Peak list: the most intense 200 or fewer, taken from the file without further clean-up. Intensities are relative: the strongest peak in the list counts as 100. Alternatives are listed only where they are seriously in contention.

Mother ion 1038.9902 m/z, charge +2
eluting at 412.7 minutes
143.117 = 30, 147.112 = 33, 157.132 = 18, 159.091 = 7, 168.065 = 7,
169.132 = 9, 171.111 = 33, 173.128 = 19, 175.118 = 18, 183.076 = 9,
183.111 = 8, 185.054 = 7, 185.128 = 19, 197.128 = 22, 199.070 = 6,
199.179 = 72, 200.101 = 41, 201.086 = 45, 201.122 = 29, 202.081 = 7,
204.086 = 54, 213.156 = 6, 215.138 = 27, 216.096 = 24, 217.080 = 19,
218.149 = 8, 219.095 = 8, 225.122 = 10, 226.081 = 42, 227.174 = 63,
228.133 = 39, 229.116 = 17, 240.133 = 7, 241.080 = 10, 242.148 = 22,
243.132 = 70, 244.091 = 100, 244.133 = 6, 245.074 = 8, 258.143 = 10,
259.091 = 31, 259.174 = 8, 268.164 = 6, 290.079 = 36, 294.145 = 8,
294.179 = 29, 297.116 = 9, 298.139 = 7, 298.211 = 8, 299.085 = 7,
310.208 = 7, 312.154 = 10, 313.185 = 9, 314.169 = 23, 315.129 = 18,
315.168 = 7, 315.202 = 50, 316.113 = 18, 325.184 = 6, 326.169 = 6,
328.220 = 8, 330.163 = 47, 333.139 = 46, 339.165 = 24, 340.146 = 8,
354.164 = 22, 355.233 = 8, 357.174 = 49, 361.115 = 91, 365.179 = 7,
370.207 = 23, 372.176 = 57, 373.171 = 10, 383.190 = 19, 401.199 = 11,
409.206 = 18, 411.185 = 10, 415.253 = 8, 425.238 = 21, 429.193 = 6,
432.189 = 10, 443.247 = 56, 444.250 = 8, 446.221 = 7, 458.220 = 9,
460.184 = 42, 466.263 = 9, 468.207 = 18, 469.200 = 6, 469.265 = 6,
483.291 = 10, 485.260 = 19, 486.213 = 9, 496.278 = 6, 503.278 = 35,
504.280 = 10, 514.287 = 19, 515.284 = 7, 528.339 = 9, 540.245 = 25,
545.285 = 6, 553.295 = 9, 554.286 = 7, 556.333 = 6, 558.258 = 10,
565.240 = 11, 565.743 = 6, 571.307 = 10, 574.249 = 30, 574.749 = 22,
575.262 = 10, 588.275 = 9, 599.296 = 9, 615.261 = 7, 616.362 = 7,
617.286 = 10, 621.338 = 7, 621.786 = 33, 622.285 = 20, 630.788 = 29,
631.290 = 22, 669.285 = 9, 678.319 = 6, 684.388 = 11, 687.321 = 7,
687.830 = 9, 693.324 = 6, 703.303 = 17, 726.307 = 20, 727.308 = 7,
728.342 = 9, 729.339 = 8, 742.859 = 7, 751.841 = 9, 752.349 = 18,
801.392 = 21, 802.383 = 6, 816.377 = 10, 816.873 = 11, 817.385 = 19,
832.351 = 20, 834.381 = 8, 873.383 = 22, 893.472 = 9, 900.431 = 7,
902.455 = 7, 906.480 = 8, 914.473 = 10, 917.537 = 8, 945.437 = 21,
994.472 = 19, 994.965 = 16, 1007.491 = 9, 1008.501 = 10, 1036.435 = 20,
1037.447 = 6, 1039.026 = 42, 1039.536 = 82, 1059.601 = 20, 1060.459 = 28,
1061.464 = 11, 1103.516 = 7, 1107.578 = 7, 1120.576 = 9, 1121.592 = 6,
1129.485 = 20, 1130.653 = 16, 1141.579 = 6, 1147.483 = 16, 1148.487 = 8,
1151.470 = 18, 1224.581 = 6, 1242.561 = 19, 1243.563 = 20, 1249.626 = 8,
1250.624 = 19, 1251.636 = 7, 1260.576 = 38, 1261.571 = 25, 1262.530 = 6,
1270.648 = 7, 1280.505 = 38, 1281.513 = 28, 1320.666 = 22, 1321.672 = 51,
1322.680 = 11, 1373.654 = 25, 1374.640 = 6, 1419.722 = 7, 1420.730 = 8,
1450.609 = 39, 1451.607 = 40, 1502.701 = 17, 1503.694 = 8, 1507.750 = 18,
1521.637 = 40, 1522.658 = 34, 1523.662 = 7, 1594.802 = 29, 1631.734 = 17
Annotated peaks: a2 at 199.179 | b2 at 227.174 | b4 at 443.247 | y12 M+1 at 1451.607 | y13 at 1521.637 | y12 at 1450.609 | y10 at 1280.505 | y1 at 147.112 | y2 at 294.179 | y10 M+1 at 1281.513 | y4 at 540.245 | y7 at 873.383 | b4-H2O at 425.238 | y6 at 726.307 | y8 at 1036.435 | y3 at 409.206 | y9 at 1151.470 | b7 at 684.388 | y5 at 669.285 | a5 at 528.339 | a4 at 415.253 | b3 at 328.220 | b4 M+1 at 444.250 | y6 M+1 at 727.308 | b3-H2O at 310.208 | y8 M+1 at 1037.447 | b5 at 556.333
Top candidate: ILTDIAGIEDYFGEMDFK
Estimated confidence: firm, 99%
Chemical formula: C95H141N19O31S
Theoretical neutral mass: 2075.9762 Da
Error: -5.0 ppm
Share of listed intensity explained: 18%
Backbone bonds with an ion: 16 of 17
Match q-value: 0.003
Source protein: polyribonucleotide nucleotidyltransferase (TRIADDRAFT_57060, B3S0I5)
Stretches of unproven order: none
Likely interfering peptide: C[Carbamidomethyl]EAVKDELDSILEELNEA, charge 2, m/z 1038.99; its peaks: y2 at 219.095 | b2 at 290.079 | y3 at 333.139 | b3 at 361.115 | y4 at 446.221 | b4 at 460.184 | y5 at 575.262 | b5 at 588.275 | b6 at 703.303 | y7 at 817.385 | b9 at 1060.459 | b10 at 1147.483 | b11 at 1260.576 | b12 at 1373.654 | b13 at 1502.701 | b14 at 1631.734

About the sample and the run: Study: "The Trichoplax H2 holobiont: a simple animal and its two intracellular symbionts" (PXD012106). The sample under study is from Trichoplax sp. H2. Recorded for this sample: material: whole animals. The proteins had been digested by trypsin. Measured on Q Exactive (HCD).